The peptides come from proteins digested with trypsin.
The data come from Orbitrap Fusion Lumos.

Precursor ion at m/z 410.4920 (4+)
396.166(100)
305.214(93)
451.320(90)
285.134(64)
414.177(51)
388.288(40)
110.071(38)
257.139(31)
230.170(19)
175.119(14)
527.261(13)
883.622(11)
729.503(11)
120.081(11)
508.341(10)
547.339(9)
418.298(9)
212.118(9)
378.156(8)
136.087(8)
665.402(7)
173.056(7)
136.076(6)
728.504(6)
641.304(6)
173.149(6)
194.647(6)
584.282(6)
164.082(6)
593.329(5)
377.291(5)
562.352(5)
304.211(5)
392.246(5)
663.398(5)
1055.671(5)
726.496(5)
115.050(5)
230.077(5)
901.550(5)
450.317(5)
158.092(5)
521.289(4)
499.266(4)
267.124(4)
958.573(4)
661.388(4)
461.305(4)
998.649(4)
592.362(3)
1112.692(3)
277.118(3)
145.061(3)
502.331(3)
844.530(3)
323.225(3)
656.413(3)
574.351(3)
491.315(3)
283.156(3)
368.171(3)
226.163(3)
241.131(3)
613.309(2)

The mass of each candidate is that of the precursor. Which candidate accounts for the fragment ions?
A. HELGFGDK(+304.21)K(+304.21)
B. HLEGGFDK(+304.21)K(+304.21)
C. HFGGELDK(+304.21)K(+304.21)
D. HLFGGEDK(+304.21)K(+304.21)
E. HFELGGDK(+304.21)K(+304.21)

E - HFELGGDK(+304.21)K(+304.21). Matched b and y ions: 7 for A, 5 for B, 6 for C, 5 for D and 11 for E.

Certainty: 99%
Peaks accounted for: 396.166 = b(3)-H2O, 305.214 = cleaved tag, 451.320 = y(1), 285.134 = b(2), 414.177 = b(3), 110.071 = Imm-H, 257.139 = a(2), 527.261 = b(4), 883.622 = y(2), 120.081 = Imm-F, 173.056 = internal GD, 641.304 = b(6), 584.282 = b(5), 1055.671 = y(4), 115.050 = internal GG, 230.077 = internal GGD, 499.266 = a(4), 267.124 = b(2)-H2O, 998.649 = y(3), 1112.692 = y(5), 277.118 = internal FE, 145.061 = internal GD-CO, 491.315 = y(3)-NH3++, 226.163 = y(1)++, 613.309 = a(6)